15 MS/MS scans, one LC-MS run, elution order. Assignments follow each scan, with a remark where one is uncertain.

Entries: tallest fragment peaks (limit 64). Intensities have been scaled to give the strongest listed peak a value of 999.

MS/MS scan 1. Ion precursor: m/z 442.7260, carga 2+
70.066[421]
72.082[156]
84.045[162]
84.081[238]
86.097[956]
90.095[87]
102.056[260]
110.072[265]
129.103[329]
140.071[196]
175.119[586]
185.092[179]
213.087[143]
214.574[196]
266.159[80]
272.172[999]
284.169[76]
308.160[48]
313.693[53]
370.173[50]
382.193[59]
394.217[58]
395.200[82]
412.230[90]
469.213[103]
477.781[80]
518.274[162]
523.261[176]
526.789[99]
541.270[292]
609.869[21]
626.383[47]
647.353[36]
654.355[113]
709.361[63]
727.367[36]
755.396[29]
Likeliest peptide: ETIEQEK[Label:13C(6)15N(2)]
P(correct): 99%
Molecular formula: C30[13C]6H61N7[15N]2O16
Mass error: -0.4 ppm
Share of listed intensity explained: 36%
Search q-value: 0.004
Order taken from the database: E6-K7
Labelled peaks: 284.169 (y2 +EK[Label:13C(6)15N(2)]); 412.230 (y3 +Q); 541.270 (y4 +E); 654.355 (y5 +I); 755.396 (y6 +T); 266.159 (y2-H2O); 394.217 (y3-H2O); 395.200 (y3-NH3); 523.261 (y4-H2O); 213.087 (b2-H2O); 102.056 (a1); 84.045 (immonium E-H2O); 86.097 (immonium L/I)

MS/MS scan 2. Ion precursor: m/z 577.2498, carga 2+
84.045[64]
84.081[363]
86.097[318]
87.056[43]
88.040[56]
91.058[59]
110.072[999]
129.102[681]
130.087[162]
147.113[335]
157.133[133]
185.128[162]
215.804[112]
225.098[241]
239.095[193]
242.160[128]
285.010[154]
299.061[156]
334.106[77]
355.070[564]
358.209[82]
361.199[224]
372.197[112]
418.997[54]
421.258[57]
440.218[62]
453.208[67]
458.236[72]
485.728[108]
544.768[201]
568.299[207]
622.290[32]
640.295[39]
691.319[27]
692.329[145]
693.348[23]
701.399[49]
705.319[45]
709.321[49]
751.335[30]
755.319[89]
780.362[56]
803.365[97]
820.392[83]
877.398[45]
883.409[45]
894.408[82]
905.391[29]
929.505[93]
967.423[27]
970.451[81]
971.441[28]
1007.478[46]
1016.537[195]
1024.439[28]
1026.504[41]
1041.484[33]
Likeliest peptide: DAM[Oxidation]QYASESK[Label:13C(6)15N(2)]
P(correct): 80%
Alternative assignments: none of these - 20%
Labelled peaks: 242.160 (y2 +SK[Label:13C(6)15N(2)]); 458.236 (y4 +SE); 692.329 (y6 +YA); 820.392 (y7 +Q); 967.423 (y8 +M[Oxidation]); 334.106 (b3 +DAM[Oxidation]); 440.218 (y4-H2O); 803.365 (y7-NH3); 88.040 (a1); 84.045 (immonium E-H2O)

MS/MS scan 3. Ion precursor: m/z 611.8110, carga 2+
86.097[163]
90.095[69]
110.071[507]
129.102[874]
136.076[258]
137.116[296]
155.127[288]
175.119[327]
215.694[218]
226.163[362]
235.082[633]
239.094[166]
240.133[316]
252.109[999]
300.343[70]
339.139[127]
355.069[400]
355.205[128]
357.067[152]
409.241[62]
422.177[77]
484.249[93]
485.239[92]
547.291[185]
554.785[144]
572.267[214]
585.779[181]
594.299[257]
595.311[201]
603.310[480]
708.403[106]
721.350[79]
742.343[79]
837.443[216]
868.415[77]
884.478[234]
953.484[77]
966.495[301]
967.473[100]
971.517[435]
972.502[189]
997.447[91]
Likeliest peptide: NHSTVTVEEAK[Label:13C(6)15N(2)]
P(correct): 99%
Molecular formula: C44[13C]6H83N13[15N]2O20
Mass error: -0.5 ppm
Share of listed intensity explained: 44%
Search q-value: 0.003
Species: Mus musculus
Order taken from the database: T4-V7
Labelled peaks: 155.127 (y1 +K[Label:13C(6)15N(2)]); 226.163 (y2 +A); 355.205 (y3 +E); 484.249 (y4 +E); 884.478 (y8); 971.517 (y9 +S); 554.785 (y10^2 +H); 252.109 (b2 +NH); 339.139 (b3 +S); 868.415 (b8); 997.447 (b9 +E); 137.116 (y1-H2O); 235.082 (b2-NH3); 422.177 (b4-H2O); 721.350 (b7-H2O); 110.071 (immonium H)

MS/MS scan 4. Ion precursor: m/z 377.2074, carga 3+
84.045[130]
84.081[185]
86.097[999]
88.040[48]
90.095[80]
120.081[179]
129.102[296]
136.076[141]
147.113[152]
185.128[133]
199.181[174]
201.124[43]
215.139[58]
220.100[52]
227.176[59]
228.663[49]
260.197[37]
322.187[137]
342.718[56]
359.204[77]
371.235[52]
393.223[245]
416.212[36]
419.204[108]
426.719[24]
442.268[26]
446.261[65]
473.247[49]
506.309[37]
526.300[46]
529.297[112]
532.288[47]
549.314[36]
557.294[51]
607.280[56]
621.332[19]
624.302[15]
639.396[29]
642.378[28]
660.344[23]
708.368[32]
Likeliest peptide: SLSMLHYLR[Label:13C(6)15N(4)]
P(correct): 25%
Alternative assignments: none of these - 75%
Labelled peaks: 185.128 (y1 +R[Label:13C(6)15N(4)]); 201.124 (b2 +SL); 473.247 (b8^2); 86.097 (immonium L/I); 136.076 (immonium Y)

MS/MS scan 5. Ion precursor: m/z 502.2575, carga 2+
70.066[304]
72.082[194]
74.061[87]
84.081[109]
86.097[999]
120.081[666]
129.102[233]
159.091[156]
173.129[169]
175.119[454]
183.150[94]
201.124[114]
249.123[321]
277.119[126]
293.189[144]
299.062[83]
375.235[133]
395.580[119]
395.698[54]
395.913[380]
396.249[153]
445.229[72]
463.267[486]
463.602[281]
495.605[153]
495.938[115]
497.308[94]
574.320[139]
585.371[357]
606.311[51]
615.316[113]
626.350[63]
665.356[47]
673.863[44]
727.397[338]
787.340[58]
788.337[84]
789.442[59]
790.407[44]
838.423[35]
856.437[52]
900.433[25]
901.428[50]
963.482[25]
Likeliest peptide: FETEQALR[Label:13C(6)15N(4)]
P(correct): 75%
Alternative assignments: none of these - 25%
Labelled peaks: 497.308 (y4); 626.350 (y5 +E); 727.397 (y6 +T); 856.437 (y7 +E); 277.119 (b2 +FE); 838.423 (y7-H2O); 249.123 (a2); 74.061 (immonium T); 86.097 (immonium L/I); 120.081 (immonium F)

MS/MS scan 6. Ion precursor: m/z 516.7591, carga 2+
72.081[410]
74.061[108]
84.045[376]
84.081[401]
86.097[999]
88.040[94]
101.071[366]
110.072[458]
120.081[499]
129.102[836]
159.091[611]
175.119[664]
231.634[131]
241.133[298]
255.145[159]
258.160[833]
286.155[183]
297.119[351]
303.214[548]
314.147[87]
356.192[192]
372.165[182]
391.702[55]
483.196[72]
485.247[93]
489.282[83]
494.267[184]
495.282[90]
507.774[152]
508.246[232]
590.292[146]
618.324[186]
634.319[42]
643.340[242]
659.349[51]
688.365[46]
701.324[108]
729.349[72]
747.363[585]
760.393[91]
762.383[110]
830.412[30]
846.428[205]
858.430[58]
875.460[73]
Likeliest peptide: WVEEADKR
P(correct): 99%
Molecular formula: C45H69N13O15
Mass error: +0.0 ppm
Share of listed intensity explained: 46%
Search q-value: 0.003
Species: Mus musculus
Cleavage: one end was not made by the enzyme
Order taken from the database: A5-D6
Labelled peaks: 175.119 (y1 +R); 303.214 (y2 +K); 489.282 (y4 +AD); 618.324 (y5 +E); 747.363 (y6 +E); 846.428 (y7 +V); 286.155 (b2 +WV); 729.349 (y6-H2O); 258.160 (a2); 508.246 (prec-NH3^2); 72.081 (immonium V); 84.045 (immonium E-H2O); 84.081 (immonium K-NH3); 88.040 (immonium D); 159.091 (immonium W)

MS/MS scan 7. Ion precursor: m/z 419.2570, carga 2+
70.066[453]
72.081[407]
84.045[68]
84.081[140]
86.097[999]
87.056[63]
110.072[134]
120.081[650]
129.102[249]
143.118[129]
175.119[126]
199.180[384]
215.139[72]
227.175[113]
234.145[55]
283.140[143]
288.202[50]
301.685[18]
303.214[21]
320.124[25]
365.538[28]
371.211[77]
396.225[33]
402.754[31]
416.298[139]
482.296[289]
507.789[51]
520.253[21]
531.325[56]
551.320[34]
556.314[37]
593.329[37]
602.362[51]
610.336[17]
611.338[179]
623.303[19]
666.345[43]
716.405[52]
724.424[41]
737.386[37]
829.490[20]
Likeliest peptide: no confident match

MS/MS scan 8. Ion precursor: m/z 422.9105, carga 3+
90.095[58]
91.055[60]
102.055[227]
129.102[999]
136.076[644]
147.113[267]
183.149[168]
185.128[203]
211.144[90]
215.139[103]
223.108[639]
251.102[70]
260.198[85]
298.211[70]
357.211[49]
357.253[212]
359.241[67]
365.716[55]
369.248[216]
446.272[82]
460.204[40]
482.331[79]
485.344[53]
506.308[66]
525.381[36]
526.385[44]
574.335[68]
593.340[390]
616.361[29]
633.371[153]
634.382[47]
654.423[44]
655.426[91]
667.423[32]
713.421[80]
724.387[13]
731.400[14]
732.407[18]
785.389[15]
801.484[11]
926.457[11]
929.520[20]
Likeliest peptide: LK[Label:13C(6)15N(2)]YENELALR[Label:13C(6)15N(4)]
P(correct): 60%
Alternative assignments: none of these - 40%
Labelled peaks: 185.128 (y1 +R[Label:13C(6)15N(4)]); 298.211 (y2 +L); 369.248 (y3 +A); 482.331 (y4 +L); 785.389 (b6); 102.055 (immonium E); 136.076 (immonium Y)

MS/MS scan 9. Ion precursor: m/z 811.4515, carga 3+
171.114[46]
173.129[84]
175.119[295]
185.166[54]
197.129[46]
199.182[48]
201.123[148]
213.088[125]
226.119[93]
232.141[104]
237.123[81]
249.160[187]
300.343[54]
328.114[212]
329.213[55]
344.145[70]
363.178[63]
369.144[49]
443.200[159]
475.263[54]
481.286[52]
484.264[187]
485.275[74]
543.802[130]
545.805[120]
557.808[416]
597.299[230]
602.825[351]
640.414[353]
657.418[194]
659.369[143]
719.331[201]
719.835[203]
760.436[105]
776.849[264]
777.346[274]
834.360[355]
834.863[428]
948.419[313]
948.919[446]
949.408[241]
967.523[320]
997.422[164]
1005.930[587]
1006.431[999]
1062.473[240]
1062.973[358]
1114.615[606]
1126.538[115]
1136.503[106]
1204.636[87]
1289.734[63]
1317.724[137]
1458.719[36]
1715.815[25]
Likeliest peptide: IAHRIQELENLPGSLAGDLRTK at M+1
P(correct): 60%
Alternative assignments: none of these - 40%
Labelled peaks: 760.436 (y7); 1114.615 (y11); 557.808 (y11^2); 481.286 (b8^2); 545.805 (b9^2 +E); 1204.636 (b10 +N); 602.825 (b10^2); 1317.724 (b11 +L); 659.369 (b11^2); 1289.734 (a11)

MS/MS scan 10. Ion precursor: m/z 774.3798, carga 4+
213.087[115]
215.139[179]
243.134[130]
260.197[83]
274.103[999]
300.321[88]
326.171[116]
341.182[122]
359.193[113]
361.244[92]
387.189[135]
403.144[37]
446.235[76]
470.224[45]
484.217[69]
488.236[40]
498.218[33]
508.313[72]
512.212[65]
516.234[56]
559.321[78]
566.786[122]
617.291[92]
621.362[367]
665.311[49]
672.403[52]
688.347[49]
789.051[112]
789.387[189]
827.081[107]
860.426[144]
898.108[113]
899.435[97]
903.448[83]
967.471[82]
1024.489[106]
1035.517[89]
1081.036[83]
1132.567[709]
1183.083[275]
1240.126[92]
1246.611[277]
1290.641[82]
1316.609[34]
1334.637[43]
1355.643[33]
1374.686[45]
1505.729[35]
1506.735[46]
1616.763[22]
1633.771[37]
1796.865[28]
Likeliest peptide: SDALETLGFLNHYQMKNPN[Ammonia-loss]GPYPYTLK
P(correct): 70%
Alternative assignments: none of these - 30%
Labelled peaks: 260.197 (y2 +LK); 361.244 (y3 +T); 621.362 (y5 +PY); 1035.517 (y9); 1132.567 (y10 +P); 566.786 (y10^2); 1246.611 (y11 +N); 1505.729 (y13 +MK); 1796.865 (y15 +YQ); 967.471 (y16^2 +H); 1024.489 (y17^2 +N); 1081.036 (y18^2 +L); 1183.083 (y20^2 +GF); 789.051 (y20^3); 860.426 (y22^3 +TL); 903.448 (y23^3 +E); 274.103 (b3 +SDA); 387.189 (b4 +L); 516.234 (b5 +E); 1616.763 (y14-NH3); 498.218 (b5-H2O); 359.193 (a4); 488.236 (a5); 215.139 (internal-TL); 243.134 (internal-LE); 512.212 (internal-PN[Ammonia-loss]GPY); 789.387 (y20^3 13C); 1506.735 (y13 13C)

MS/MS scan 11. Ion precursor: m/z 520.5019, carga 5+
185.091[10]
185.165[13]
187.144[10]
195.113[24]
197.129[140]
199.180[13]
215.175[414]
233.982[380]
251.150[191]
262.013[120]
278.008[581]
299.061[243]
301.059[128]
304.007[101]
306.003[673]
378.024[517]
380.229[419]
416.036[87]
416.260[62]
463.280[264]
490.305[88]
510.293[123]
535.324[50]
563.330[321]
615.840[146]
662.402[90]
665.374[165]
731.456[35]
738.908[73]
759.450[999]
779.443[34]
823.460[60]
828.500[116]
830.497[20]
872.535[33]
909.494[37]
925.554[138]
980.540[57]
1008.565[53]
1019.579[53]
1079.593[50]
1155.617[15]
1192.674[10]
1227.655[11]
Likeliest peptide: HLAPPGLHPVPGGVFPVPPAAVVLMK at M+1
P(correct): 90%
Molecular formula: C125H197N31O27S
Share of listed intensity explained: 20%
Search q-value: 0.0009
Order taken from the database: H1-L2, A3-H8, P9-V10, P11-G13, P16-V17, P19-V22, V23-K26
Labelled peaks: 490.305 (y4); 828.500 (y8); 925.554 (y9 +P); 463.280 (y9^2); 251.150 (b2 +HL); 823.460 (b8); 1019.579 (b10 +PV); 510.293 (b10^2); 615.840 (b13^2 +PGG); 665.374 (b14^2 +V); 738.908 (b15^2 +F); 535.324 (internal-PPAAVV)

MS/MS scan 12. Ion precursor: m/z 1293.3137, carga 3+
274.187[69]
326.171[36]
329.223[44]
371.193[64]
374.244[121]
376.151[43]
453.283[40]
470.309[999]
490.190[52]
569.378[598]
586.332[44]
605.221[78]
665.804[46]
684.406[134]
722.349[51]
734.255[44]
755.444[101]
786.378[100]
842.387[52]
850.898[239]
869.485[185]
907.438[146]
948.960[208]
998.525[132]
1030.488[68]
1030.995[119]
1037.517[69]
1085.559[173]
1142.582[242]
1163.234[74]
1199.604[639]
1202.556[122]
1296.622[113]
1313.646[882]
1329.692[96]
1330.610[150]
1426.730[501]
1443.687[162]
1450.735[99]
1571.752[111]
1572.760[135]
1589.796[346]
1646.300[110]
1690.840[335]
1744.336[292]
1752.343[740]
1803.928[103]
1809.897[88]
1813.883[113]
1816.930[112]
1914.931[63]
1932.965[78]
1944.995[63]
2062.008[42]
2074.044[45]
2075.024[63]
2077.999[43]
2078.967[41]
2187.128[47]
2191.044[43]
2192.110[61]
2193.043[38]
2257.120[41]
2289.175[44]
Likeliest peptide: FLIPDYNDEIRQAQLQELTYLNGGSENADVPVVR at M+1
P(correct): 85%
Alternative assignments: none of these - 15%
Molecular formula: C171H266N46O57
Share of listed intensity explained: 73%
Species: Mus musculus
Order taken from the database: F1-I3, P4-L15, P31-V32, V33-R34
Labelled peaks: 274.187 (y2 +VR); 470.309 (y4 +PV); 569.378 (y5 +V); 684.406 (y6 +D); 755.444 (y7 +A); 869.485 (y8 +N); 998.525 (y9 +E); 1085.559 (y10 +S); 1142.582 (y11 +G); 1199.604 (y12 +G); 1313.646 (y13 +N); 1426.730 (y14 +L); 1589.796 (y15 +Y); 1690.840 (y16 +T); 1803.928 (y17 +L); 1932.965 (y18 +E); 1752.343 (y31^2); 374.244 (b3 +FLI); 1816.930 (b15); 1944.995 (b16 +Q); 2074.044 (b17 +E); 1037.517 (b17^2); 2187.128 (b18 +L); 1296.622 (y13-NH3); 1572.760 (y15-NH3); 453.283 (b4-H2O); 1744.336 (b31-NH3^2); 326.171 (internal-IPD); 371.193 (internal-LQE); 376.151 (internal-PDY); 605.221 (internal-PDYND)

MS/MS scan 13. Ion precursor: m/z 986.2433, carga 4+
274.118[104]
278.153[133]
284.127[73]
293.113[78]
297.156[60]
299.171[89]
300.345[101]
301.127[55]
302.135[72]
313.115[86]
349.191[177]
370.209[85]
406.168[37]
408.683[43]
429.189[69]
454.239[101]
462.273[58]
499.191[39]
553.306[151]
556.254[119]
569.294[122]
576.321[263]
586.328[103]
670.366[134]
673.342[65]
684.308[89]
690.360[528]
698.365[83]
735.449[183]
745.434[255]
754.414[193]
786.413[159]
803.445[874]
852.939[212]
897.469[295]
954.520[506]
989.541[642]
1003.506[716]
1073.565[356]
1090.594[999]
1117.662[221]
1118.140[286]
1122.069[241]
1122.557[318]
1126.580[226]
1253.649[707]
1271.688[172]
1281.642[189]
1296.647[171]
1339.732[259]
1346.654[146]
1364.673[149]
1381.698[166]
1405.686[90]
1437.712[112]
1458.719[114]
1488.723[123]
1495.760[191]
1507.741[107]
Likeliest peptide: RAPEVFSKELLS[Phospho]PAVSVDPASWNQYTSVLNGGLAMK
P(correct): 50%
Alternative assignments: RAPEVFS[Phospho]KELLSPAVSVDPASWNQYTSVLNGGLAMK - 35%; none of these - 15%
Species: Mus musculus
Labelled peaks, taking the likeliest candidate: 278.153 (y2 +MK); 349.191 (y3 +A); 462.273 (y4 +L); 576.321 (y6 +GG); 690.360 (y7 +N); 803.445 (y8 +L); 989.541 (y10 +SV); 1090.594 (y11 +T); 1253.649 (y12 +Y); 1381.698 (y13 +Q); 1495.760 (y14 +N); 454.239 (b4); 553.306 (b5 +V); 1437.712 (b12); 852.939 (b15^2 +PAV); 1003.506 (b18^2 +SVD); 673.342 (y7-NH3); 786.413 (y8-NH3); 1073.565 (y11-NH3); 1364.673 (y13-NH3); 1339.732 (b12-H3PO4); 670.366 (b12-H3PO4^2); 754.414 (b14-H3PO4^2); 954.520 (b18-H3PO4^2); 1122.069 (b21-H2O^2); 1122.557 (b21-NH3^2); 274.118 (internal-SW); 299.171 (internal-GGLA); 301.127 (internal-WN); 302.135 (internal-SVD); 429.189 (internal-WNQ); 556.254 (internal-PASWN); 569.294 (internal-PAVSVD); 684.308 (internal-PASWNQ)

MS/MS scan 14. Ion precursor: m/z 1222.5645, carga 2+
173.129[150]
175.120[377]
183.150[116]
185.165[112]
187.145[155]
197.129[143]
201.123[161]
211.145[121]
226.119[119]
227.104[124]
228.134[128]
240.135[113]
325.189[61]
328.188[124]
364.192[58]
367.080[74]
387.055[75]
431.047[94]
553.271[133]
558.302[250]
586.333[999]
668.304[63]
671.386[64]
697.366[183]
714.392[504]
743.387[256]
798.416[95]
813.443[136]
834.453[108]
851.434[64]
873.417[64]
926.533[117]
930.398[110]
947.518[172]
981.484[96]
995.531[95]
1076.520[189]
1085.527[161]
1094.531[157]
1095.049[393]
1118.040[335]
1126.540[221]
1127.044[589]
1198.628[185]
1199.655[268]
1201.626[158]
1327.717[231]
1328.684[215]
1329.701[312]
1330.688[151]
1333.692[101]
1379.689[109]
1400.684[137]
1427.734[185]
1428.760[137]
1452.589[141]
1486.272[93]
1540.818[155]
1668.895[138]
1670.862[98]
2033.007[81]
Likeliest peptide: VIDVTSQTFYEVMFDDGSFSR at M+1
P(correct): 70%
Alternative assignments: none of these - 30%
Labelled peaks: 175.120 (y1 +R); 553.271 (y5); 668.304 (y6 +D); 930.398 (y8 +FD); 1452.589 (y12); 328.188 (b3 +VID); 743.387 (b7); 185.165 (a2)

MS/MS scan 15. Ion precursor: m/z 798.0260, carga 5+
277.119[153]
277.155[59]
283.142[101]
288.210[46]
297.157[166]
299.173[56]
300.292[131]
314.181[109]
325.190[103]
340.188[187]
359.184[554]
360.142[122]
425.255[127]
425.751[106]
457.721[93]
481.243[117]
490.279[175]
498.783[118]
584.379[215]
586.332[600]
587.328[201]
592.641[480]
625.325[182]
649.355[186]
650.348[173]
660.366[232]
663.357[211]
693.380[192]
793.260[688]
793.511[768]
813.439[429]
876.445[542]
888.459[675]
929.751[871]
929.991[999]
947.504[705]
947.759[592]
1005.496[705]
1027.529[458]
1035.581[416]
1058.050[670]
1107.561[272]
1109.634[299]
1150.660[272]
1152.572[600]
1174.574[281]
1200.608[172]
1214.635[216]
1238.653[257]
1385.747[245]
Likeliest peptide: GAAAAEADRTLFVGNLETKVTEELLFELFHQAGPVIK at M+1
P(correct): 65%
Alternative assignments: GAAAAEADRTLFVGN[Deamidated]LETKVTEELLFELFHQAGPVIK - 25%
Species: Mus musculus
Labelled peaks, taking the likeliest candidate: 584.379 (y6); 425.255 (y8^2 +HQ); 498.783 (y9^2 +F); 1109.634 (y10 +L); 1385.747 (y12 +FE); 693.380 (y12^2); 1035.581 (y18^2); 457.721 (b10^2); 1027.529 (b11 +L); 1174.574 (b12 +F); 490.279 (y9-NH3^2)

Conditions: The sample material stems from Mus musculus. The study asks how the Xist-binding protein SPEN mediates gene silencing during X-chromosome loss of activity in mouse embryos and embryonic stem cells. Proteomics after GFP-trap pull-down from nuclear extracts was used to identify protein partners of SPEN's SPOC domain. Sample conditions: material: nuclear extract; extract: GFP-trap immunoprecipitate. Enzyme: trypsin. Tandem mass spectra were obtained on Q Exactive HF-X by means of HCD fragmentation.